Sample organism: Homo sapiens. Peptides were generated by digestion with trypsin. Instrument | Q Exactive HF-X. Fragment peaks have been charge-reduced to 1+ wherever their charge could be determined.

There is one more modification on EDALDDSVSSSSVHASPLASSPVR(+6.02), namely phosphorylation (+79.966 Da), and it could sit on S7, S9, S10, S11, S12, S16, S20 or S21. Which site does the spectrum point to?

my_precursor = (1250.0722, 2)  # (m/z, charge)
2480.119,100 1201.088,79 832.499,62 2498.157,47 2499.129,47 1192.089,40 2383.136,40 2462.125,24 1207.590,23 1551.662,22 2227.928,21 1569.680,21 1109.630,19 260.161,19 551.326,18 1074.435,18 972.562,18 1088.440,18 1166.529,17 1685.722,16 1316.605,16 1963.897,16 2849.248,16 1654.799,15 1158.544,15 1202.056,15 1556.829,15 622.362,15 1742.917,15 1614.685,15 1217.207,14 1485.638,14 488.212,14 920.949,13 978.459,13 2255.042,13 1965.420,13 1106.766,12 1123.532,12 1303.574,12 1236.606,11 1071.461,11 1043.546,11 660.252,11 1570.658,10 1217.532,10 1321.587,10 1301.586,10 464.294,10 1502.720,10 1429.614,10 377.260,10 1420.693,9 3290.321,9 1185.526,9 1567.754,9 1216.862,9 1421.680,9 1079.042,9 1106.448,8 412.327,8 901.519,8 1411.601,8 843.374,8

Fits S16, not S12: y11 at 1207.590 and b14 at 1429.614. Localization to S16 is in line with y5 at 551.326, y6 at 622.362 and y8 at 832.499; localization to S20 is not. Judged by b11 at 1106.448, y11 at 1207.590 and b14 at 1429.614, the fit is to S16 and not to S11. The modified site is S16, giving EDALDDSVSSSSVHAS(+79.97)PLASSPVR(+6.02).

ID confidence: 0.99
Peak annotations: 1201.088 -> parent-H3PO4(2+) | 832.499 -> y8 | 2499.129 -> parent | 1207.590 -> y11 | 1569.680 -> b16-H3PO4 | 1109.630 -> y11-H3PO4 | 551.326 -> y5 | 972.562 -> y10-H3PO4 | 1088.440 -> b11-H2O | 1654.799 -> y16 | 1556.829 -> y16-H3PO4 | 622.362 -> y6 | 1742.917 -> y18-H3PO4 | 920.949 -> y18(2+) | 978.459 -> y19(2+) | 2255.042 -> y22 | 1043.546 -> y21-H3PO4(2+) | 464.294 -> y4 | 1429.614 -> b14 | 377.260 -> y3 | 1567.754 -> y15 | 1079.042 -> y22-H3PO4(2+) | 1106.448 -> b11 | 901.519 -> y9-H3PO4 | 1411.601 -> b14-H2O